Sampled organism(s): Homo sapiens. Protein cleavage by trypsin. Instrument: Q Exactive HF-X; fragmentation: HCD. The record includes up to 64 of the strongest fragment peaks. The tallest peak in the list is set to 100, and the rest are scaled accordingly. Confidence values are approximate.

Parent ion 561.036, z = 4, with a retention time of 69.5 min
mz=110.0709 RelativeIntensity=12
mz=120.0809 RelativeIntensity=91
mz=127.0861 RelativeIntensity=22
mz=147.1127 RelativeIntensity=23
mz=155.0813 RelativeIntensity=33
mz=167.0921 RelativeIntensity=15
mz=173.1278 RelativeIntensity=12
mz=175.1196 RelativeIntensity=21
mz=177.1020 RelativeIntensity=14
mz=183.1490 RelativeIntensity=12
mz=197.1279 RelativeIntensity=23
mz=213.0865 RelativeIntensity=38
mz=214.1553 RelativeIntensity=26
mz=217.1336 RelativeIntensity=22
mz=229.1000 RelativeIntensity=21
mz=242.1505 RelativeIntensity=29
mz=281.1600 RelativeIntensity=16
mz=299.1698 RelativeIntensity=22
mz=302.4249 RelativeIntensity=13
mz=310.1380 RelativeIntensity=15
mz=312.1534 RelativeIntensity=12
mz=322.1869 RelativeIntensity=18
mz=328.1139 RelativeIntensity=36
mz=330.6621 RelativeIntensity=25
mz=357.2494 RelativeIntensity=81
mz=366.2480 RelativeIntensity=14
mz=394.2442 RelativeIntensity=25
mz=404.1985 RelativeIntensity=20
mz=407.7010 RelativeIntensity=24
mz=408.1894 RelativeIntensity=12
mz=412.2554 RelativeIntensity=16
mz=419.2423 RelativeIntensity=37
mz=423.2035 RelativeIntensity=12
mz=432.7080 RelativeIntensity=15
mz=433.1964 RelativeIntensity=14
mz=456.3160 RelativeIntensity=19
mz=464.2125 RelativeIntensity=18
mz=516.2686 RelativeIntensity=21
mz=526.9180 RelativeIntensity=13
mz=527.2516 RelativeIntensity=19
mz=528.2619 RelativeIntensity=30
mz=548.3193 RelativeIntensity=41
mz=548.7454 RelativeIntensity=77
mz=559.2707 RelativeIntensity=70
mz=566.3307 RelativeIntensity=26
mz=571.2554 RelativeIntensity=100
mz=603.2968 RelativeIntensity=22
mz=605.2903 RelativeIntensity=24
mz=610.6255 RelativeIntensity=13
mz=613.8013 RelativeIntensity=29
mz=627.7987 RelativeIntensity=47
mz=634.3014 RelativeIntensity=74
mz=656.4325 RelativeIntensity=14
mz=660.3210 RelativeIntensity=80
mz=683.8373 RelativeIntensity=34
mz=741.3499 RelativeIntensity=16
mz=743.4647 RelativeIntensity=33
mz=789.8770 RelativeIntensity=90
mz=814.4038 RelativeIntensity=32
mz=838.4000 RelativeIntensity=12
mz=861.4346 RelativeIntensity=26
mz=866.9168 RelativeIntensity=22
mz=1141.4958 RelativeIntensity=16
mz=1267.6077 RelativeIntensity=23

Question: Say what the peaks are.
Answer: 175.1196 (y1 +R); 322.1869 (y2 +F); 419.2423 (y3 +P); 861.4346 (y7); 528.2619 (y8²⁺ +H[Carbamidomethyl]); 1267.6077 (y10 +PD); 634.3014 (y10²⁺); 423.2035 (y10³⁺); 683.8373 (y11²⁺ +V); 741.3499 (y12²⁺ +D); 789.8770 (y13²⁺ +P); 526.9180 (y13³⁺); 838.4000 (y14²⁺ +P); 559.2707 (y14³⁺); 866.9168 (y15²⁺ +G); 610.6255 (y16³⁺ +P); 242.1505 (b2 +QL); 299.1698 (b3 +G); 412.2554 (b4 +L); 566.3307 (b6 +PG); 281.1600 (b3-H2O); 394.2442 (b4-H2O); 548.3193 (b6-H2O); 214.1553 (a2); 127.0861 (int PG-CO); 155.0813 (int PG); 197.1279 (int VP); 213.0865 (int PD); 310.1380 (int PPD); 312.1534 (int PDV); 464.2125 (int PGPPD); 110.0709 (imm(H)); 120.0809 (imm(F)); 527.2516 (y13³⁺ M+1)

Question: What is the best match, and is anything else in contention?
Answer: QLGLPGPPDVPDH[Carbamidomethyl]AAYHPFR
Match probability: 85%
Not ruled out: none of these - 15%

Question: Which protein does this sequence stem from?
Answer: Inter-alpha-trypsin inhibitor heavy chain H4 (ITIH4, Q14624), residues 669 to 688.

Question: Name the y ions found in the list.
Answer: y1, y2, y3, y7, y8, y10, y11, y12, y13, y14, y15 and y16.

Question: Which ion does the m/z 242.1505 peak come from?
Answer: At m/z 242.1505: b2, corresponding to the first 2 residues (QL), charge 1+.